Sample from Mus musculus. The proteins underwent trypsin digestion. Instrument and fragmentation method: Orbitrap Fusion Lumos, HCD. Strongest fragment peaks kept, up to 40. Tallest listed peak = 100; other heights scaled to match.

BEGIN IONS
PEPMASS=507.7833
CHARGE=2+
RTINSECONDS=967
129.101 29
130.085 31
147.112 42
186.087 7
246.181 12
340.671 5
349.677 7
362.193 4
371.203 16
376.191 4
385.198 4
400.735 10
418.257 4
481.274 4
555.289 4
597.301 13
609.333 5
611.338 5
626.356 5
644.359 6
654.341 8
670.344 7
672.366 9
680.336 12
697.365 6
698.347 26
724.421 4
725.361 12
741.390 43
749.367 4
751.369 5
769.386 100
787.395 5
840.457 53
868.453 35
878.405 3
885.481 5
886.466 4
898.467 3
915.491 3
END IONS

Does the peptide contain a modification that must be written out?
No, there is none to report.

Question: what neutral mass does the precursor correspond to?
A neutral mass of 1013.552 Da follows from (m/z − 1.00728) × 2.

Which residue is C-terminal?
Lysine (K)

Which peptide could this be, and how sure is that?
VDRPETAVK (confidence 99%)

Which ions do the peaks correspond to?
129.101 is y1-H2O | 130.085 is y1-NH3 | 147.112 is y1 | 246.181 is y2 | 340.671 is b6-H2O 2+ | 349.677 is b6 2+ | 371.203 is b3 | 376.191 is b7-H2O 2+ | 385.198 is b7 2+ | 400.735 is y7 2+ | 597.301 is b5 | 626.356 is y6-H2O | 644.359 is y6 | 680.336 is b6-H2O | 698.347 is b6 | 741.390 is a7 | 751.369 is b7-H2O | 769.386 is b7 | 840.457 is a8 | 868.453 is b8 | 898.467 is y8-NH3 | 915.491 is y8

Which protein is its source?
Acyl-CoA dehydrogenase family member 10 (Acad10, Q8K370), residues 231 to 239.

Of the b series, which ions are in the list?
b3, b5, b6, b7 and b8.

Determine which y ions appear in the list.
y1, y2, y6, y7 and y8.

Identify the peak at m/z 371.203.
Peak m/z 371.203 -> b3: the first 3 residues (VDR), charge 1+.